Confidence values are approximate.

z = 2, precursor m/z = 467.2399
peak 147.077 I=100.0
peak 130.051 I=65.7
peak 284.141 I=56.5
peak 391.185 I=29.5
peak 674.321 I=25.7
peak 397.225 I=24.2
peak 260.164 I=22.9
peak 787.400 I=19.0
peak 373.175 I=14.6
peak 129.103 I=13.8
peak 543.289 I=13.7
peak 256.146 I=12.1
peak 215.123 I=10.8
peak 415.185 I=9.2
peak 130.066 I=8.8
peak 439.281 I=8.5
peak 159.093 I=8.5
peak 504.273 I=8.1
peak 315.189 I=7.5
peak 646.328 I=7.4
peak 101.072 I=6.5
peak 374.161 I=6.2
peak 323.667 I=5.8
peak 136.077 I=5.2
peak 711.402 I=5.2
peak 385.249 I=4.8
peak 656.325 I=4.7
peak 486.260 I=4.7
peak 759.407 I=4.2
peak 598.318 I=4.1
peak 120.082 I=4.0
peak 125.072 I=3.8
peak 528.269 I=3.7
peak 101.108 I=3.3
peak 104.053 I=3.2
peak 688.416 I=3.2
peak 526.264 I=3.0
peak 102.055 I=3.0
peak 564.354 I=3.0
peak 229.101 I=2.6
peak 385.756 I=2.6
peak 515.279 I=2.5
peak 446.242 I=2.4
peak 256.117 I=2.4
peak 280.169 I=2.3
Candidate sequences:
1. KMMPWLQ (95%)
Chemical formula: C43H68N10O9S2 | Precursor mass error: +4.3 ppm | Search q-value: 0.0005 | From protein: Ketol-acid reductoisomerase (NADP(+)) (ilvC, A0A1M6E5V0) | Residues: 323-329 | Observed mass: 932.465 Da | Cleavage: one end was not made by the enzyme | Stretches of unproven order: K1-M3
Annotation: y1 +Q 147.077, y2 +L 260.164, y3 +W 446.242, y4 +P 543.289, b3 +KMM 391.185, b5 +PW 674.321, b6 +L 787.400, y1-17 130.051, y4-17 526.264, b3-18 373.175, b3-17 374.161, a1 101.108, a5 646.328, a6 759.407, int. MP 229.101, int. PW-28 256.146, int. PW 284.141, int. PWL 397.225, int. MPW 415.185, int. MPWL 528.269, imm Q 101.072, imm M 104.053, imm W 159.093

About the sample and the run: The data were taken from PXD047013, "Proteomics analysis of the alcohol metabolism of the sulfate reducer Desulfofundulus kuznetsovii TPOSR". The sample was prepared from Desulfofundulus sp. TPOSR. Sample details: strain: TPOSR (DSM 110707); genome: GCF_011393055.1; material: cells; treatment: methanol (20 mM) as electron donor; time: mid-exponential phase. Digest: trypsin. The spectra come from Orbitrap Exploris 480, and fragmentation was by HCD.